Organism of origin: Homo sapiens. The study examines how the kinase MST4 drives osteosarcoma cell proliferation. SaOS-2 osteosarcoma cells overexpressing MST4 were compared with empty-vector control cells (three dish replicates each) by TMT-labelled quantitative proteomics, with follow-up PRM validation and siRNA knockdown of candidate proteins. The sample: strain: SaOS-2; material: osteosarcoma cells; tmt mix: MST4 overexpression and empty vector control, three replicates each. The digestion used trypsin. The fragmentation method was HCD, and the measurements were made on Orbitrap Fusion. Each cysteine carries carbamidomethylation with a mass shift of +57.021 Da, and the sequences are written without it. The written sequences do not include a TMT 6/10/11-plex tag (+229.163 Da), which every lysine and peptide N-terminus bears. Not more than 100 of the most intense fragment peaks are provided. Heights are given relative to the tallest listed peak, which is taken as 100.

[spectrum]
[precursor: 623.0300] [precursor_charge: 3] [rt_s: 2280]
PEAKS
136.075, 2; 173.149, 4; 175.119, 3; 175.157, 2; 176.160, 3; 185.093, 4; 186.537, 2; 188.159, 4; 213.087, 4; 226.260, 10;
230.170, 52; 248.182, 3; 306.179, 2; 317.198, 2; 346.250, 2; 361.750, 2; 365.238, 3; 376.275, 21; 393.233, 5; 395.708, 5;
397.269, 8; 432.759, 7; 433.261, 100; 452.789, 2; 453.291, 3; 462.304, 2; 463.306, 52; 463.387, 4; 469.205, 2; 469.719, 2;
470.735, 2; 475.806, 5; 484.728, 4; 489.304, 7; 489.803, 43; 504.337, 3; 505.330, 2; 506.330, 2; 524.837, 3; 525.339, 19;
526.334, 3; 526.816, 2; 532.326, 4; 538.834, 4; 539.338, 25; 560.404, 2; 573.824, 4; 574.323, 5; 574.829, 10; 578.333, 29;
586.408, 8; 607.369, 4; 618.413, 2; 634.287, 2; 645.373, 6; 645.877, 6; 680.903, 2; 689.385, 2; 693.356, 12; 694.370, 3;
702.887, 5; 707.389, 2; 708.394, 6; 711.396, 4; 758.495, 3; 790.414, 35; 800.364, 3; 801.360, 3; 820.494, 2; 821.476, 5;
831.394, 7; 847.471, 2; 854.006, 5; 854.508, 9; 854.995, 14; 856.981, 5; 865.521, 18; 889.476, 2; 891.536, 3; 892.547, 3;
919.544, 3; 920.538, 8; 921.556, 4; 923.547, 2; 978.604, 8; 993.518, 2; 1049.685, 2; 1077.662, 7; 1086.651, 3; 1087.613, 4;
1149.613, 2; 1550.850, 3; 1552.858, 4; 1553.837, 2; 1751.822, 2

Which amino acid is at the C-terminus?
K, that is, lysine.

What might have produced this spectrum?
YKDLVPDN(+0.98)SK 99%

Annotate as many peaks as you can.
376.275 → y1+
463.306 → y2+
578.333 → y3+
693.356 → y4+
790.414 → y5+
395.708 → y5++
889.476 → y6+
393.233 → b1+
865.521 → b3+
433.261 → b3++
978.604 → b4+
489.803 → b4++
1077.662 → b5+
539.338 → b5++
645.373 → b7++
702.887 → b8++
694.370 → b8-NH3++
365.238 → a1+
185.093 → int. PD-CO
213.087 → int. PD
136.075 → imm Y
230.170 → cleaved tag
645.877 → b7++ 13C